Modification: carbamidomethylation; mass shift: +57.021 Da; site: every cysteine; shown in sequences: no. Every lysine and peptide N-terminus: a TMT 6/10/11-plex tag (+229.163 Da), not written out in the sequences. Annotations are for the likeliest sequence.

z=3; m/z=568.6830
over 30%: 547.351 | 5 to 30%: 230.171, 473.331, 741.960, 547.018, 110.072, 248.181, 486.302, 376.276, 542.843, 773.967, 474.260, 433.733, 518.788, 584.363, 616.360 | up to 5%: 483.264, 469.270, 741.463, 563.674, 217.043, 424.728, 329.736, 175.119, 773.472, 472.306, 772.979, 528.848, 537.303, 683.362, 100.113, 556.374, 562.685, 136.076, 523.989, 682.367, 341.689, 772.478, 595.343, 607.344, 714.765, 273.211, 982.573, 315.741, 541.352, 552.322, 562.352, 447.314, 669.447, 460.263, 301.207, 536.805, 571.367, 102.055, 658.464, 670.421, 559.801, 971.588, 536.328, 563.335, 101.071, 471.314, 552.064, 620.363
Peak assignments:
mz,ion
376.276,y1
473.331,y2
620.363,y3
301.207,b1
658.464,b2
329.736,b2^2
971.588,b5
486.302,b5^2
542.843,b6^2
616.360,b7^2
669.447,y4-64
982.573,y7-64
273.211,a1
547.351,parent-64^3
562.685,parent-18^3
102.055,immonium E
230.171,whole tag
Rank 1: AKPSELM[+15.9949]PK - high, 99%
Mods: oxidation on M7; Mass error: +0.7 ppm; Cleavages seen: 6 of 8; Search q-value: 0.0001

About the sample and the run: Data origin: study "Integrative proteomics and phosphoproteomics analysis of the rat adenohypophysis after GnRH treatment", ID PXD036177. Species: Rattus norvegicus. Recorded for this sample: material: adenohypophysis; multiplexed conditions: negative control and GnRH (gonadorelin) treated. Protease: trypsin. Instrument: Q Exactive HF, HCD.